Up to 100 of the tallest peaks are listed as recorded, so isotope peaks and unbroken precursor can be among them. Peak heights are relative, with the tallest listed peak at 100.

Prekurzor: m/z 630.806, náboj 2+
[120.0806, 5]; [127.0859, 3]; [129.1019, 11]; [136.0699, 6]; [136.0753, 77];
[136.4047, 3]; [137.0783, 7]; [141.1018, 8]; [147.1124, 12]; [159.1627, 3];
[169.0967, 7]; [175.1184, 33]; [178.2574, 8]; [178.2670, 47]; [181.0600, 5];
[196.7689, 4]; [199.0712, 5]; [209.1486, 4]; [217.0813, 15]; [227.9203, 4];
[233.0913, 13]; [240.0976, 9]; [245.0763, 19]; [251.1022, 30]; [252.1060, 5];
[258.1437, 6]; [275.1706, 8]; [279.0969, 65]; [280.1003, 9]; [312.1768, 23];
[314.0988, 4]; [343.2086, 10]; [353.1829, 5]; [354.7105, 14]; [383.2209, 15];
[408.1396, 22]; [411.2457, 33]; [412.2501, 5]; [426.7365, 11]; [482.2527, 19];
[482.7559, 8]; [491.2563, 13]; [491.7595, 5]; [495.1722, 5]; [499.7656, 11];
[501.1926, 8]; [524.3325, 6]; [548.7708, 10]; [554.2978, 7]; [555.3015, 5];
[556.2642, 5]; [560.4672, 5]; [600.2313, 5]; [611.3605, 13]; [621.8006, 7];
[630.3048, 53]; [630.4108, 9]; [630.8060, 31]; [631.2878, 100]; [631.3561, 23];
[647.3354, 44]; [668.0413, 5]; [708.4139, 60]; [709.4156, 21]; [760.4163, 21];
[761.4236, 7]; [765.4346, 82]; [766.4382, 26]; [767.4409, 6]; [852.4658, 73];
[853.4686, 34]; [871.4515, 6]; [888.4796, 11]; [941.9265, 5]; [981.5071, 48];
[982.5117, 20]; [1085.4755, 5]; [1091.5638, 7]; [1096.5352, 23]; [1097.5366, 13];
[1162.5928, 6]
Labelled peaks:
  147.1124 y(1)
  275.1706 y(2)
  647.3354 y(6)
  760.4163 y(7)
  888.4796 y(8)
  245.0763 b(2)
  501.1926 b(4)
  129.1019 y(1)-H2O
  258.1437 y(2)-NH3
  871.4515 y(8)-NH3
  499.7656 y(9)-H2O²⁺
  217.0813 a(2)
  621.8006 parent-H2O²⁺
  630.8060 parent²⁺
  761.4236 y(7) M+1
Best match: DEQQISDAVQK (0.99)
Modified residues: none
Formula: C51H85N15O22
Monoisotopic mass: 1259.5994 Da
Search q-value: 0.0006
From protein: Hydroxysteroid dehydrogenase-like protein 2 (HSDL2, A0A096P0V4)
Location: 77-87
Order not shown by the fragments: D1-E2, S6-V9

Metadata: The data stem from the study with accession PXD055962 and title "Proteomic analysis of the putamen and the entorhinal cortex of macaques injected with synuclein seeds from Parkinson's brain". Recorded for this sample: organism: Papio (baboon). Proteolysis was carried out with trypsin. Mass spectrometer Orbitrap Fusion Lumos, fragmentation HCD.